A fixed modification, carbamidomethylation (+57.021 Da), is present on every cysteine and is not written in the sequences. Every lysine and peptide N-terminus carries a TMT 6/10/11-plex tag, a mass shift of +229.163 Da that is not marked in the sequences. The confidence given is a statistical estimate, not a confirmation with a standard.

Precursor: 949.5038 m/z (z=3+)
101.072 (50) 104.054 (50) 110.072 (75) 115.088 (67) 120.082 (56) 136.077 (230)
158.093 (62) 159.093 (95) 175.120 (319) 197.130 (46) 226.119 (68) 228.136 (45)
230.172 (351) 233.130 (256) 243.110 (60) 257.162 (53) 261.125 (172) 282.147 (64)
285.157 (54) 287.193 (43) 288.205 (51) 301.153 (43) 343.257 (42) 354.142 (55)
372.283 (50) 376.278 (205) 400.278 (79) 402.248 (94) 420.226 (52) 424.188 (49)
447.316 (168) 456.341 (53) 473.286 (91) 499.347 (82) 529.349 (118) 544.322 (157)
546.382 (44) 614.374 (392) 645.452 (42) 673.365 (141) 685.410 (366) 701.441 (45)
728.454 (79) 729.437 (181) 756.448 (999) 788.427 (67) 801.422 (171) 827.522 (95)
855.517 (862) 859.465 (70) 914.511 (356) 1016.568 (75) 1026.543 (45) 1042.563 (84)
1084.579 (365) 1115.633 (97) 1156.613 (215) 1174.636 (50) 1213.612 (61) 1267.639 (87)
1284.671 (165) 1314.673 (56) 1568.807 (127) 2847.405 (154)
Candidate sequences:
1) GLVDAAVPYYGGGIQNQLQEAANIR (0.99)
Chemical formula: C123[13C]4H201N34[15N]O39; Calculated monoisotopic mass: 2845.4925 Da; Intensity explained: 72%; Bond coverage: 20 of 24; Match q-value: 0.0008; Taxon: Cupriavidus necator; Precursor neutral mass: 2845.490 Da; Order not fixed by the main ion series: P8-Y9, G11-I14
Ion assignments: 175.12 (y(1)) | 288.21 (y(2)) | 402.25 (y(3)) | 473.29 (y(4)) | 544.32 (y(5)) | 673.37 (y(6)) | 801.42 (y(7)) | 914.51 (y(8)) | 1042.56 (y(9)) | 1156.61 (y(10)) | 1284.67 (y(11)) | 1568.81 (y(15)) | 287.19 (b(1)) | 400.28 (b(2)) | 499.35 (b(3)) | 614.37 (b(4)) | 685.41 (b(5)) | 756.45 (b(6)) | 855.52 (b(7)) | 1115.63 (b(9)) | 158.09 (y(1)-NH3) | 1267.64 (y(11)-NH3) | 372.28 (a(2)) | 728.45 (a(6)) | 827.52 (a(7)) | 197.13 (VP internal) | 228.14 (NI internal) | 233.13 (PY-CO internal) | 243.11 (QN internal) | 261.13 (PY internal) | 285.16 (GGGI internal) | 424.19 (PYY internal) | 101.07 (imm Q) | 136.08 (imm Y) | 230.17 (tag ion)

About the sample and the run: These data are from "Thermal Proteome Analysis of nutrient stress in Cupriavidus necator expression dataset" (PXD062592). This sample is of Cupriavidus necator H16 origin. The sample: strain: H16; material: cells. Proteolytic enzyme: trypsin. These spectra were measured on Q Exactive. Note that fragments of known charge are reported as if singly charged.